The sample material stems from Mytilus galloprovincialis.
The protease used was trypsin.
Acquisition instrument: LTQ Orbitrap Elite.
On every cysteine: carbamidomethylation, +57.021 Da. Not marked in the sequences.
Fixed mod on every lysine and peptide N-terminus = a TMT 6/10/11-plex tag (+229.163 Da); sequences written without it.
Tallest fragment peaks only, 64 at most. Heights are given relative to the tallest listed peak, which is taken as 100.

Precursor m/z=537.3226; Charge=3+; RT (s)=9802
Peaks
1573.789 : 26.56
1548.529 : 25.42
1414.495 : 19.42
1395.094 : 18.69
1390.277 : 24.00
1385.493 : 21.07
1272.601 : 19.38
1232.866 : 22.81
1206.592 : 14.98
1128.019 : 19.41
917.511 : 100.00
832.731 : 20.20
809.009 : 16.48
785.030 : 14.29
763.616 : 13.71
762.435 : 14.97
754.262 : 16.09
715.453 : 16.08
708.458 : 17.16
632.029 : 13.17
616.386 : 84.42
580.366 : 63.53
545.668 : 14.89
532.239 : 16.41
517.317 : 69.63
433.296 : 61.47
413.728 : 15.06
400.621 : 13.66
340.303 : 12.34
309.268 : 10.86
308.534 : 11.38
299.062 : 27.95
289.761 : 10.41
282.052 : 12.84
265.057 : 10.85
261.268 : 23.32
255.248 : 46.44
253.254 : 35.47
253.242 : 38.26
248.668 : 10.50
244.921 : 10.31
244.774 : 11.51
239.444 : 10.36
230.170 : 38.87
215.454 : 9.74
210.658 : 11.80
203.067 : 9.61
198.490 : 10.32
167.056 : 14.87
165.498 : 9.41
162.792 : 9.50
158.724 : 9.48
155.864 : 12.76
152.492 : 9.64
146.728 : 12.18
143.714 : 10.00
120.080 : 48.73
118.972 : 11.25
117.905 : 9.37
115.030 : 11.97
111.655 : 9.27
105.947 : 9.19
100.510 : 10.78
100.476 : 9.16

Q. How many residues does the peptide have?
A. The peptide has 11 residues.

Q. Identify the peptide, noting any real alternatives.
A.
1. SLSVVSDLFGK: secure, 99%

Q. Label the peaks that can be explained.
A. 120.080 (imm. F); 230.170 (whole tag); 433.296 (y2); 517.317 (b3); 580.366 (y3); 616.386 (b4); 715.453 (b5); 917.511 (b7)

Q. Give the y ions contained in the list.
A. y2 and y3.

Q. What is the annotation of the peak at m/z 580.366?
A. Peak m/z 580.366 -> y3: the last 3 residues (FGK), charge 1+.